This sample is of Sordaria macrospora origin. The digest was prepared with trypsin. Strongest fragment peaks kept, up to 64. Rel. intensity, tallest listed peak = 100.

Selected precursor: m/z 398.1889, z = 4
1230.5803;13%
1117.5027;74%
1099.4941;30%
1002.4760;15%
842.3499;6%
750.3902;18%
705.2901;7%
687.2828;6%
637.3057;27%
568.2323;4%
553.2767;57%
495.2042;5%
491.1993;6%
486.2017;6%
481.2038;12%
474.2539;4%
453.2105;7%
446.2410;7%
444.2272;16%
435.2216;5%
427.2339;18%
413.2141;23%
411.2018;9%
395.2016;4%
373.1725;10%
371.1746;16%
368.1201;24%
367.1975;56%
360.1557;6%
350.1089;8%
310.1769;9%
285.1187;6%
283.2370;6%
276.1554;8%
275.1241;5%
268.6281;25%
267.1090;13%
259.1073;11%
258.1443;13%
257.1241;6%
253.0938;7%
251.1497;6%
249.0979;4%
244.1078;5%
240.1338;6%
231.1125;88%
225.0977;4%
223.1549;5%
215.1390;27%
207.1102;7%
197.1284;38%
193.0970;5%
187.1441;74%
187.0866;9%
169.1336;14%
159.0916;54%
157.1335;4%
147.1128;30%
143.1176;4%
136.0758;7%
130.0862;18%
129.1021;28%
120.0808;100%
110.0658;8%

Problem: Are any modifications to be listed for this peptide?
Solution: Yes. Modification(s): cyclisation to pyroglutamate on the N-terminus.

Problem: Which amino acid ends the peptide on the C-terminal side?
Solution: The residue is lysine (K).

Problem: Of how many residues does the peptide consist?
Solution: 13 amino acid residues.

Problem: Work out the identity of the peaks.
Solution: {"y1": 147.1128, "y2": 276.1554, "y3": 413.2141, "y3++": 207.1102, "y5": 637.3057, "y6": 750.3902, "y7++": 444.2272, "y8": 1002.4760, "y9": 1117.5027, "y9+++": 373.1725, "y10": 1230.5803, "b2": 259.1073, "b3": 360.1557, "y1-H2O": 129.1021, "y1-NH3": 130.0862, "y2-H2O": 258.1443, "y3-H2O": 395.2016, "y7-H2O++": 435.2216, "y9-H2O": 1099.4941, "a2": 231.1125, "int. TI-CO": 187.1441, "int. TI-H2O": 197.1284, "int. TI": 215.1390, "int. HL-CO": 223.1549, "int. SH": 225.0977, "int. HE-H2O": 249.0979, "int. HL": 251.1497, "int. DH": 253.0938, "int. HE": 267.1090, "int. HH": 275.1241, "int. DDH": 368.1201, "int. DHLS": 453.2105, "int. IDDH": 481.2038, "int. SHHE": 491.1993, "imm(F)": 120.0808}

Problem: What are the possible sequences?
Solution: [-17.0265]-QFTIDDHLSHHEK
Assignment confidence: near certain
Also possible: nothing close

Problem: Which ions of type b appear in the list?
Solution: b2 and b3.

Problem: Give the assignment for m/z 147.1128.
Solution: Peak m/z 147.1128 -> y1: the last residue (K), charge 1+.